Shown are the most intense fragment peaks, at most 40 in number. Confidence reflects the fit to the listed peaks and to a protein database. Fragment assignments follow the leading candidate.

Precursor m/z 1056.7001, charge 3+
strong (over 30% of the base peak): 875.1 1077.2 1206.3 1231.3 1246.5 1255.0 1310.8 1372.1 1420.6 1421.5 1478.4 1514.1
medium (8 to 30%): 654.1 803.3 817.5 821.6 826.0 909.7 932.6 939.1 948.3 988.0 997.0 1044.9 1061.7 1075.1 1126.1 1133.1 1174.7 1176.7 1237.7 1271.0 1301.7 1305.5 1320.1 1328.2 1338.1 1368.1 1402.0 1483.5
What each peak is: 821.6 y_7, 817.5 y_13^2, 875.1 y_14^2 +D, 932.6 y_15^2 +D, 997.0 y_16^2 +E, 1061.7 y_17^2 +E, 1126.1 y_18^2 +E, 1255.0 y_20^2 +EE, 1478.4 y_24^2, 1174.7 b_20^2, 803.3 y_7-H2O, 988.0 y_16-H2O^2, 1077.2 y_18-H3PO4^2, 1206.3 y_20-H3PO4^2, 1328.2 y_22-H3PO4^2, 1368.1 y_22-H2O^2, 826.0 b_15^2 or y_14-H3PO4^2, 1231.3 b_21^2 or b_22-H3PO4^2, 1305.5 b_12 or y_11-H3PO4
Sequences that fit:
* AAADSDEEEEEEDDDDDS[+79.9663]YHNPDQYGK	60%
* AAADSDEEEEEEDDDDDSY[+79.9663]HNPDQYGK	25%
Same sequence; the site is what is uncertain.
Measured neutral mass: 3167.078 Da

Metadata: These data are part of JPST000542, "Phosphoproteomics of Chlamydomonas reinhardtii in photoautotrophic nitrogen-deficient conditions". Sample conditions: organism: Chlamydomonas reinhardtii; material: cells; genotype: wild type; medium: photoautotrophic, nitrogen-deficient, air with 5% CO2. The digest was prepared with trypsin. The mass spectrometer was LTQ Orbitrap. Expect fragment mass errors of up to 0.5 m/z.